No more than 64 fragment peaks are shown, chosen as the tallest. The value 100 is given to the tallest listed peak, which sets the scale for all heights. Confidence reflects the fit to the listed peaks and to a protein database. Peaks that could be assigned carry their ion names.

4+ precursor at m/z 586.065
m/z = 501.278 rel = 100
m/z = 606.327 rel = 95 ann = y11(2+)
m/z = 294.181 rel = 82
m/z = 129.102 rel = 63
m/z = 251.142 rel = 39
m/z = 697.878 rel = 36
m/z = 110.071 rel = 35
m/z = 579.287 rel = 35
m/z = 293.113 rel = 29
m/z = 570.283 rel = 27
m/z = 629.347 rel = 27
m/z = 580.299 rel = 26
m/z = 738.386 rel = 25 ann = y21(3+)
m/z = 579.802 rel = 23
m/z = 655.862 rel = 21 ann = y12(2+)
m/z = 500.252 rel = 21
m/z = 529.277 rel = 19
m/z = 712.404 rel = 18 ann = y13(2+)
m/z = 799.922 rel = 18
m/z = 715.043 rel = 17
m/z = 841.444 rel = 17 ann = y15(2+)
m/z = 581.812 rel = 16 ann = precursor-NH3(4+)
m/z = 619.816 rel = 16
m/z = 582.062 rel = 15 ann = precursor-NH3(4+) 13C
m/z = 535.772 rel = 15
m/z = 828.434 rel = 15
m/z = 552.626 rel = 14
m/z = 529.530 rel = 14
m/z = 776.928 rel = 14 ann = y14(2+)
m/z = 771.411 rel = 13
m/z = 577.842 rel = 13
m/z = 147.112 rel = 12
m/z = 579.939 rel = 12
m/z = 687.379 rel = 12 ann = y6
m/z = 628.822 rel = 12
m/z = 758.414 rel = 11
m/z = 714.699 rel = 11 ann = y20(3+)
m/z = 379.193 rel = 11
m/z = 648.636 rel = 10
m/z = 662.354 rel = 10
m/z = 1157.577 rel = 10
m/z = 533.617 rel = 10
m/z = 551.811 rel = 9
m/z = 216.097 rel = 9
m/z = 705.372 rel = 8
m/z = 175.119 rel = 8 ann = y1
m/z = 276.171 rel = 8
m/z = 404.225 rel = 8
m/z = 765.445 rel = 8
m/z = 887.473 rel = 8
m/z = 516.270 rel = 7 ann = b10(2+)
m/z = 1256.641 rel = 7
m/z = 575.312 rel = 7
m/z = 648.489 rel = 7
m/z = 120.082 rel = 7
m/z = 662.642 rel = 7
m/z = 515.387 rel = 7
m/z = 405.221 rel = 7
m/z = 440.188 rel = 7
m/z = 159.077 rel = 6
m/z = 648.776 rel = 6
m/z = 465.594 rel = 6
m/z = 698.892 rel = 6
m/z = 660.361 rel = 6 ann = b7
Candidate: KAGTSSKEELVPVRDGEQAALR
Match probability: 0.90
PTMs: none
Formula: C98H169N31O35
Bond coverage: 9 of 21
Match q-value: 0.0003
Protein: DNA topoisomerase (Amuc_0898, B2UQJ6)
Residues: 464-485
Taxon: Akkermansia muciniphila
Likely co-fragmented peptide: TGGFHTRIEASVPAGTR/3 at m/z 586.31, with 159.08 [b2]; 216.10 [b3]; 404.23 [y4]; 501.28 [y5]; 758.41 [y8]; 1256.64 [b12]

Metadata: The sample derives from Akkermansia muciniphila ATCC BAA-835. The peptides come from proteins digested with trypsin. Setup: Orbitrap Exploris 480, HCD.